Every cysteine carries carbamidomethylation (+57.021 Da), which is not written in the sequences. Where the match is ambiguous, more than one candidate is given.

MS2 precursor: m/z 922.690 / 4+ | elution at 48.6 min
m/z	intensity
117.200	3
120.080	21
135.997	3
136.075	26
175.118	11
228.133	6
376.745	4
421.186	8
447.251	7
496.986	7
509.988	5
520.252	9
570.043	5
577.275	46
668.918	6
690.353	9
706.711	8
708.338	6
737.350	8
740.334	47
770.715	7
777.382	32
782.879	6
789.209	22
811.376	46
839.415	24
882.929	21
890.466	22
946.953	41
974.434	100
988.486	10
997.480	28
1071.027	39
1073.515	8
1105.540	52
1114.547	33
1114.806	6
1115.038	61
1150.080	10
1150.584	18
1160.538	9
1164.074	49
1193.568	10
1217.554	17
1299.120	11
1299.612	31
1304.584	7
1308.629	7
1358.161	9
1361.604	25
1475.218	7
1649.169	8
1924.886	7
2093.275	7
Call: RGPGLYYVDSEGNRISGATFSVGSGSVYAYGVMDR
Confidence: high
Molecular formula: C161H243N45O53S
Calculated mass: 3686.7424 Da
Share of listed intensity explained: 70%
Backbone bonds with an ion: 19 of 34
Organism: Homo sapiens
Measured neutral mass: 3686.731 Da
Residues whose order the peaks leave open: R1-R14, G17-A18, M33-D34
Peak annotations: imm(F) at 120.080 | imm(Y) at 136.075 | y1 at 175.118 | y3 at 421.186 | y4 at 520.252 | y5 at 577.275 | y6 at 740.334 | b14^2 at 782.879 | y7 at 811.376 | b15^2 at 839.415 | b16^2 at 882.929 | b18^2 at 946.953 | y8 at 974.434 | b19-18^2 at 988.486 | b19^2 at 997.480 | b20^2 at 1071.027 | y9 at 1073.515 | b21-18^2 at 1105.540 | b21^2 at 1114.547 | y10 at 1160.538 | b22^2 at 1164.074 | y11 at 1217.554 | b26-18^2 at 1299.120 | b26-17^2 at 1299.612 | y12 at 1304.584 | y13 at 1361.604

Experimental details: The biological source of the sample is Homo sapiens. Cleavage enzyme: trypsin. The fragments were produced by HCD.